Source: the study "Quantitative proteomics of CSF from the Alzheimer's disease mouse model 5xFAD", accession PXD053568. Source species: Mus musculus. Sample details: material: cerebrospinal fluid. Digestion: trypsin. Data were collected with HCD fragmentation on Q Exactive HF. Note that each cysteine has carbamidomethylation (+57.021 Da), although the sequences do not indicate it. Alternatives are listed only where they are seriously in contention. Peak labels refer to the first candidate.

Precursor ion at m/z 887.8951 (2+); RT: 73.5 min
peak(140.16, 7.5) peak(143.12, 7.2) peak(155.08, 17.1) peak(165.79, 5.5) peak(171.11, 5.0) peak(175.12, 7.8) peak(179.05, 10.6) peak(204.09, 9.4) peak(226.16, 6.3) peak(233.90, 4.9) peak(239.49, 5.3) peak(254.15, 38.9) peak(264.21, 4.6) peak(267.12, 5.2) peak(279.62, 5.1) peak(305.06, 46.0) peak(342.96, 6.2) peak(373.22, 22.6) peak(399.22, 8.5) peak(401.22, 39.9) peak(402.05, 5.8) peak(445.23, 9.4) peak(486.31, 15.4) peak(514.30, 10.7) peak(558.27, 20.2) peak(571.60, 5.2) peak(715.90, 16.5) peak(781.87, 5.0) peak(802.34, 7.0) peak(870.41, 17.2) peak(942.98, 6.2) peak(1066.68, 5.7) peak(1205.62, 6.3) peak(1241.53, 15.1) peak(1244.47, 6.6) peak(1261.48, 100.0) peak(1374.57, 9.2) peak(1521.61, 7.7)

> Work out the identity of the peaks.
m/z 1261.48: y10
m/z 401.22: b4
m/z 254.15: b3
m/z 373.22: a4
m/z 558.27: y4
m/z 155.08: b2
m/z 486.31: a5
m/z 514.30: b5
m/z 1374.57: y11
m/z 175.12: y1
m/z 802.34: y6
m/z 226.16: a3

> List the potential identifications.
PGVFIPSCDEDGYYR (high, 99%)

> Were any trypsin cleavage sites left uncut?
No site was missed.

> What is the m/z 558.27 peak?
m/z 558.27 is identified as y4, representing the last 4 residues (GYYR), charge 1+.